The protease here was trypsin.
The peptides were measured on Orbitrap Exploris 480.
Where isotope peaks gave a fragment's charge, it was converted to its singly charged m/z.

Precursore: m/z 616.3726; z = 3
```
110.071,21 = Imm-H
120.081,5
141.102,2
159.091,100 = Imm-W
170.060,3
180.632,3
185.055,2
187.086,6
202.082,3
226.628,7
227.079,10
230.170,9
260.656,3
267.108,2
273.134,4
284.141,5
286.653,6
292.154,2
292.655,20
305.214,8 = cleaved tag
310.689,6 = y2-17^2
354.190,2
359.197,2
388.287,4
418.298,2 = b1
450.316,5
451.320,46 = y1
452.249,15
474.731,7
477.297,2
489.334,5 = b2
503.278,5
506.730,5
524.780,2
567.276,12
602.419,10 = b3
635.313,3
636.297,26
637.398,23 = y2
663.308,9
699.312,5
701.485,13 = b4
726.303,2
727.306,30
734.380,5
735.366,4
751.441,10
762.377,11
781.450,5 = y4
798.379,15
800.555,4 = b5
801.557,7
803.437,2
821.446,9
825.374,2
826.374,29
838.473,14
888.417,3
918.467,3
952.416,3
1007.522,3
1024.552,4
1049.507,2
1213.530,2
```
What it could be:
1. [TMTpro]-LALVVHESGWK[TMTpro] (prob. 99%)
PTMs: a TMTpro tag on the N-terminus and a TMTpro tag on K11
Theoretical neutral mass: 1846.0962 Da
Error: -0.1 ppm
Intensity explained: 41%
Observed mass: 1846.096 Da
Order not shown by the fragments: H6-E7, S8-G9